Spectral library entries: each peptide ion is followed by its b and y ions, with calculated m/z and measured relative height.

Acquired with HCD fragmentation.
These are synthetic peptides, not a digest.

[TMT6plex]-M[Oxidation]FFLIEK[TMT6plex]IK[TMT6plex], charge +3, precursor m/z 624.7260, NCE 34
BEGIN PEAKS
  376.276 | 88 = y1+
  377.206 | 25 = b1+
  423.812 | 76 = y3++
  488.334 | 43 = y4++
  489.360 | 50 = y2+
  524.274 | 10 = b2+
  544.876 | 42 = y5++
  601.418 | 47 = y6++
  671.342 | 14 = b3+
  674.952 | 55 = y7++
  692.409 | 15 = b7++
  748.486 | 100 = y8++
  784.427 | 14 = b4+
  846.618 | 19 = y3+
  897.511 | 8 = b5+
  975.660 | 34 = y4+
  1026.553 | 10 = b6+
  1088.744 | 20 = y5+
  1201.828 | 11 = y6+
END PEAKS

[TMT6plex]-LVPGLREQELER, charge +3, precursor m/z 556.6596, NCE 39
BEGIN PEAKS
  175.119 | 100 = y1+
  304.162 | 8 = y2+
  343.254 | 73 = b1+
  417.246 | 24 = y3+
  433.295 | 10 = b6++
  442.323 | 92 = b2+
  480.249 | 2 = y7++
  497.816 | 6 = b7++
  536.791 | 2 = y8++
  546.288 | 15 = y4+
  561.845 | 16 = b8++
  596.397 | 51 = b4+
  613.828 | 32 = y10++
  626.367 | 47 = b9++
  663.362 | 17 = y11++
  674.347 | 21 = y5+
  682.909 | 8 = b10++
  709.481 | 10 = b5+
  747.430 | 13 = b11++
  803.389 | 32 = y6+
  1226.649 | 2 = y10+
END PEAKS

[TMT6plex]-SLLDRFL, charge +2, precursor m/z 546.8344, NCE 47
BEGIN PEAKS
  132.102 | 10 = y1+
  279.170 | 17 = y2+
  317.202 | 59 = b1+
  407.753 | 13 = b5++
  430.286 | 100 = b2+
  435.271 | 43 = y3+
  481.287 | 8 = b6++
  543.370 | 43 = b3+
  550.298 | 11 = y4+
  658.397 | 72 = b4+
  663.382 | 9 = y5+
  776.466 | 6 = y6+
END PEAKS

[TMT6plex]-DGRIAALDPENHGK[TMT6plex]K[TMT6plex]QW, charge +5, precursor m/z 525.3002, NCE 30
BEGIN PEAKS
  279.664 | 2 = b3++
  345.197 | 4 = b1+
  407.243 | 2 = b6++
  414.589 | 5 = y6+++
  452.603 | 7 = y7+++
  463.785 | 3 = b7++
  506.934 | 1 = b12+++
  521.298 | 100 = b8++
  524.339 | 2 = y4++
  527.968 | 58 = y9+++
  552.850 | 20 = y5++
  566.311 | 2 = y10+++
  569.825 | 2 = b9++
  621.380 | 7 = y6++
  634.346 | 7 = b10++
  678.401 | 6 = y7++
  691.367 | 5 = b11++
  742.922 | 1 = y8++
END PEAKS

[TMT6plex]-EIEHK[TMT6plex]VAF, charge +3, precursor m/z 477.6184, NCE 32
BEGIN PEAKS
  166.086 | 7 = y1+
  237.123 | 7 = y2+
  359.213 | 7 = b1+
  369.703 | 100 = b4++
  415.758 | 4 = y5++
  472.297 | 16 = b2+
  548.332 | 55 = b5++
  597.866 | 9 = b6++
  601.339 | 98 = b3+
  633.385 | 4 = b7++
  693.450 | 14 = y4+
  738.398 | 2 = b4+
  830.509 | 4 = y5+
END PEAKS

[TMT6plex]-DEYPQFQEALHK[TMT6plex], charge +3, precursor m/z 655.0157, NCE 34
BEGIN PEAKS
  257.171 | 58 = y2++
  313.713 | 16 = y3++
  345.197 | 11 = b1+
  349.232 | 11 = y4++
  376.276 | 100 = y1+
  413.753 | 5 = y5++
  474.240 | 21 = b2+
  513.335 | 100 = y2+
  551.316 | 5 = y7++
  626.419 | 37 = y3+
  637.303 | 100 = b3+
  663.872 | 32 = y9++
  697.456 | 26 = y4+
  826.498 | 26 = y5+
  862.414 | 68 = b5+
  954.557 | 5 = y6+
  1009.483 | 21 = b6+
  1137.541 | 5 = b7+
  1266.584 | 5 = b8+
  1450.705 | 5 = b10+
END PEAKS

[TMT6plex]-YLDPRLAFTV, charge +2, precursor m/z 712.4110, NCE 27
BEGIN PEAKS
  393.234 | 1 = b1+
  621.345 | 100 = b3+
  653.871 | 1 = b9++
  803.477 | 88 = y7+
END PEAKS